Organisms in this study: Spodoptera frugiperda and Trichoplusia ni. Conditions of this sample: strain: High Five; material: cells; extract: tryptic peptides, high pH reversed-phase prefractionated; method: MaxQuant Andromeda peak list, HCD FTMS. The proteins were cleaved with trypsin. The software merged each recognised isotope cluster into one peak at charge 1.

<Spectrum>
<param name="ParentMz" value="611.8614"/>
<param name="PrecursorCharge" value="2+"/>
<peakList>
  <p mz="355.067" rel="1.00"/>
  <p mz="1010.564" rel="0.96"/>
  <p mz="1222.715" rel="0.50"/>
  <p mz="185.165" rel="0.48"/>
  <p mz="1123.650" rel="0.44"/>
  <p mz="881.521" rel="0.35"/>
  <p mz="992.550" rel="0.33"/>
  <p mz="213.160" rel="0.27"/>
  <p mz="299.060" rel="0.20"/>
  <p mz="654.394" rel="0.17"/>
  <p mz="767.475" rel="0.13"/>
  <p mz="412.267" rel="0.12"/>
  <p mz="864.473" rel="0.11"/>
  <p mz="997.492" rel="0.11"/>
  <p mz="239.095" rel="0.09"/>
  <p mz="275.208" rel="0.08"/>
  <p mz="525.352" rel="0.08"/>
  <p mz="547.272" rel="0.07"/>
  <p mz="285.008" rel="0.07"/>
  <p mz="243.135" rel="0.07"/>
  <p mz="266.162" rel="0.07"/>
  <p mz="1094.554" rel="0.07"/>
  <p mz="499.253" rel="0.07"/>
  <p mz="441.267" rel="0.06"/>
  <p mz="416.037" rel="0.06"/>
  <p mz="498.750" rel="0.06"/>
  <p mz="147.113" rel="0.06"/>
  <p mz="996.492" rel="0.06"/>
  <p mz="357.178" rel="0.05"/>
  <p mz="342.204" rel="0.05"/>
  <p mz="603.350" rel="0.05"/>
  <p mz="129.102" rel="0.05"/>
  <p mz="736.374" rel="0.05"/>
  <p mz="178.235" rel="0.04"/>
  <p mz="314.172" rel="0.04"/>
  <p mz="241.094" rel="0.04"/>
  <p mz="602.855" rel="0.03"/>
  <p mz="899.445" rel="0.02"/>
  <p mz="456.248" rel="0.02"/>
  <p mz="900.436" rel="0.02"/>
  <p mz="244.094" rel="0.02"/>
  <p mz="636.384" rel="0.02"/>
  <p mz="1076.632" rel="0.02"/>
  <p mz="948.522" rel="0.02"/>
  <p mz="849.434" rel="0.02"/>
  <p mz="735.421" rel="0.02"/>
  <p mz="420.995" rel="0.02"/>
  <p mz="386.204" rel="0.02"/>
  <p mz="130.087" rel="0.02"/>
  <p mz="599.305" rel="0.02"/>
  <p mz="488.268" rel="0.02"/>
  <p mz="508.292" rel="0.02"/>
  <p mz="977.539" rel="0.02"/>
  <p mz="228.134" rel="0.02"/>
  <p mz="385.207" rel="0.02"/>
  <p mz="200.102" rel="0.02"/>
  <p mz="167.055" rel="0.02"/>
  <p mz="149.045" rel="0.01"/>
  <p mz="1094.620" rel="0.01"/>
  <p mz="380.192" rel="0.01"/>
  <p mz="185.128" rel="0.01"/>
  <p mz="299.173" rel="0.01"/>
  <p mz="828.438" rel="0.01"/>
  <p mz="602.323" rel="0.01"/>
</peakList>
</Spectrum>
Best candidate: VLENIELHKK
P(correct): 0.99
Modifications: none; Molecular formula: C55H95N15O16; Cleavages seen: 9 of 9; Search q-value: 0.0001; Precursor neutral mass: 1221.708 Da; Order not fixed by the main ion series: none
Fragment matches: 129.102 y1-H2O, 130.087 y1-NH3, 147.113 y1, 185.165 a2, 213.160 b2, 228.134 int. NI, 243.135 int. LE, 244.094 int. EN, 266.162 int. HK, 275.208 y2, 342.204 b3, 357.178 int. LEN, 380.192 int. ELH, 412.267 y3, 441.267 y7++, 456.248 b4, 508.292 int. ELHK, 525.352 y4, 602.855 parent-H2O++, 603.350 parent-NH3++, 636.384 y5-H2O, 654.394 y5, 767.475 y6, 881.521 y7, 948.522 b8, 992.550 y8-H2O, 1010.564 y8, 1123.650 y9, 1222.715 parent